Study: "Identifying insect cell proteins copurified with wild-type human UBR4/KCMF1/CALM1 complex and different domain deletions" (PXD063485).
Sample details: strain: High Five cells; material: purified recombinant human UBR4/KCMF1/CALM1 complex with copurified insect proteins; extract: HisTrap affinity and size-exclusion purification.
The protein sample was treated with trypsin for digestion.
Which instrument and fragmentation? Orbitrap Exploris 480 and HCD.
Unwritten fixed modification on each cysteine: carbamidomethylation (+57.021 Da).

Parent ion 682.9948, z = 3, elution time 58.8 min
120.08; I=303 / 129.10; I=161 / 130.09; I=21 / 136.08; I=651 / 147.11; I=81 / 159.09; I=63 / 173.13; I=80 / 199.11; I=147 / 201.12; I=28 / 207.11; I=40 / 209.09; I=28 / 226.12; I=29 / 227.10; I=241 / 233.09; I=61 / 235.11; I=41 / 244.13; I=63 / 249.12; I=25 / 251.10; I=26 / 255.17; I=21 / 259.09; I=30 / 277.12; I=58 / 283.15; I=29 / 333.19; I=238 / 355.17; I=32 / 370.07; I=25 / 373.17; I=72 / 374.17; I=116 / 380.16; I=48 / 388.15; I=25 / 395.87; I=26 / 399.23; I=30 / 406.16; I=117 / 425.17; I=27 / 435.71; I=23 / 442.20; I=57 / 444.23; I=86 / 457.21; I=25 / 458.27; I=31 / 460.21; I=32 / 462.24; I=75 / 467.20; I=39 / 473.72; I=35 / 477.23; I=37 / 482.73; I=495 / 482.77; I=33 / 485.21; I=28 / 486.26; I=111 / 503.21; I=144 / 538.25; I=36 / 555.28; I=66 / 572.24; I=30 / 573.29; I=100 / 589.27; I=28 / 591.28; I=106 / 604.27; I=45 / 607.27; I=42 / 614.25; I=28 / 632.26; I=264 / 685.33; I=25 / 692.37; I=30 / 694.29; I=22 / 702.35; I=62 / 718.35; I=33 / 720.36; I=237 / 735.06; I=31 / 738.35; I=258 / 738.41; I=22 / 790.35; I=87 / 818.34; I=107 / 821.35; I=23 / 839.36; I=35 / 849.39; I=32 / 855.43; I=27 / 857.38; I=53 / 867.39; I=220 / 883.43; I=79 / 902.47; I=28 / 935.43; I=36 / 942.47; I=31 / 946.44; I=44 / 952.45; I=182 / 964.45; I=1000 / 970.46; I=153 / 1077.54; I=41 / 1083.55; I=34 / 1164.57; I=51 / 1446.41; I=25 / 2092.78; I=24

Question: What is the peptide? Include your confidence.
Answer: DKEISFYSLPEFEEWK (confident)

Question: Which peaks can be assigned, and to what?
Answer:
147.11: y1
333.19: y2
462.24: y3
591.28: y4
738.35: y5
867.39: y6
964.45: y7
482.73: y7(2+)
1077.54: y8
1164.57: y9
244.13: b2
373.17: b3
486.26: b4
573.29: b5
720.36: b6
883.43: b7
970.46: b8
1083.55: b9
129.10: y1-H2O
130.09: y1-NH3
444.23: y3-H2O
849.39: y6-H2O
946.44: y7-H2O
473.72: y7-H2O(2+)
226.12: b2-H2O
227.10: b2-NH3
355.17: b3-H2O
555.28: b5-H2O
702.35: b6-H2O
952.45: b8-H2O
458.27: a4
692.37: a6
855.43: a7
173.13: int. IS-CO
201.12: int. IS
207.11: int. SF-CO
233.09: int. YS-H2O
235.11: int. SF
249.12: int. EF-CO
251.10: int. YS
259.09: int. EE
277.12: int. EF
374.17: int. PEF
388.15: int. EFE-H2O
406.16: int. EFE
485.21: int. SFYS
503.21: int. PEFE
632.26: int. PEFEE
818.34: int. PEFEEW
120.08: F immonium
136.08: Y immonium
159.09: W immonium